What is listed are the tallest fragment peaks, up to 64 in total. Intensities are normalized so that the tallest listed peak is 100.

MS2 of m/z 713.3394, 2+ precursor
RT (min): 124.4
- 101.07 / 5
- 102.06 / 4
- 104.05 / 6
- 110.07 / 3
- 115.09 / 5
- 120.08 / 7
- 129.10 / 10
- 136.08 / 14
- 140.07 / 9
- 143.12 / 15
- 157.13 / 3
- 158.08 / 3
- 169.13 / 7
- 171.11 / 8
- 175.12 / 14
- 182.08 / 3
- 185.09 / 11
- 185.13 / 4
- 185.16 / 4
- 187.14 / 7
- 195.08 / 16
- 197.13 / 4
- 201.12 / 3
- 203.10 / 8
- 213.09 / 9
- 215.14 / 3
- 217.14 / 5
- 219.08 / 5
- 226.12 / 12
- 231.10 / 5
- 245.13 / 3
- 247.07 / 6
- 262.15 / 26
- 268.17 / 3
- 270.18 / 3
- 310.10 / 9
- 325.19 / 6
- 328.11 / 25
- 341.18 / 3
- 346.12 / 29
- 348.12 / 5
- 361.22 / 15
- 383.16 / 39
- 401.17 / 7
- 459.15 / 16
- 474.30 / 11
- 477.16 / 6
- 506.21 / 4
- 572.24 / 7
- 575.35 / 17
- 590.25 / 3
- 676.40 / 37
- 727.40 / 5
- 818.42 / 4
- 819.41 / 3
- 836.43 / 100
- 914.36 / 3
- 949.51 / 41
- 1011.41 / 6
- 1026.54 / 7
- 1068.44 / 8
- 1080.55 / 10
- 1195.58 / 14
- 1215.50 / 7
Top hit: ETDMLC(cam)TTLVSR
Confidence in the match: firm, 99%
Modifications: carbamidomethylation on C6
Molecular formula: C57H100N16O22S2
Explained intensity: 64%
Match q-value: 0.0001
Order taken from the database: E1-T2
Fragment ions:
- 101.07 / 5 <none>
- 102.06 / 4 <a(1)>
- 104.05 / 6 <M immonium>
- 110.07 / 3 <none>
- 115.09 / 5 <none>
- 120.08 / 7 <none>
- 129.10 / 10 <none>
- 136.08 / 14 <none>
- 140.07 / 9 <none>
- 143.12 / 15 <none>
- 157.13 / 3 <none>
- 158.08 / 3 <none>
- 169.13 / 7 <none>
- 171.11 / 8 <none>
- 175.12 / 14 <y(1)>
- 182.08 / 3 <none>
- 185.09 / 11 <none>
- 185.13 / 4 <none>
- 185.16 / 4 <none>
- 187.14 / 7 <int TL-CO>
- 195.08 / 16 <none>
- 197.13 / 4 <int TL-H2O>
- 201.12 / 3 <none>
- 203.10 / 8 <a(2)>
- 213.09 / 9 <b(2)-H2O>
- 215.14 / 3 <int TL>
- 217.14 / 5 <int ML-CO>
- 219.08 / 5 <int DM-CO>
- 226.12 / 12 <none>
- 231.10 / 5 <b(2)>
- 245.13 / 3 <int ML>
- 247.07 / 6 <int DM>
- 262.15 / 26 <y(2)>
- 268.17 / 3 <none>
- 270.18 / 3 <none>
- 310.10 / 9 <none>
- 325.19 / 6 <none>
- 328.11 / 25 <b(3)-H2O>
- 341.18 / 3 <none>
- 346.12 / 29 <b(3)>
- 348.12 / 5 <int TDM>
- 361.22 / 15 <y(3)>
- 383.16 / 39 <none>
- 401.17 / 7 <none>
- 459.15 / 16 <b(4)-H2O>
- 474.30 / 11 <y(4)>
- 477.16 / 6 <b(4)>
- 506.21 / 4 <none>
- 572.24 / 7 <b(5)-H2O>
- 575.35 / 17 <y(5)>
- 590.25 / 3 <b(5)>
- 676.40 / 37 <y(6)>
- 727.40 / 5 <none>
- 818.42 / 4 <y(7)-H2O>
- 819.41 / 3 <y(7)-NH3>
- 836.43 / 100 <y(7)>
- 914.36 / 3 <none>
- 949.51 / 41 <y(8)>
- 1011.41 / 6 <none>
- 1026.54 / 7 <none>
- 1068.44 / 8 <none>
- 1080.55 / 10 <y(9)>
- 1195.58 / 14 <y(10)>
- 1215.50 / 7 <none>

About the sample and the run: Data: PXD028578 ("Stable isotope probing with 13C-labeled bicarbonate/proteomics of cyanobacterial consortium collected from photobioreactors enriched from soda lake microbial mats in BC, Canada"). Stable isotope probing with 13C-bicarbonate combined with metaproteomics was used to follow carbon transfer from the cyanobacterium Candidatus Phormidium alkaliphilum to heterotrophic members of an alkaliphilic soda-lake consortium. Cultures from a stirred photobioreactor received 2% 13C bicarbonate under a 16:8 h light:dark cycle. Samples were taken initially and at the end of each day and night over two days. Proteins were subjected to digestion with trypsin. Acquisition details: instrument Q Exactive, fragmentation HCD.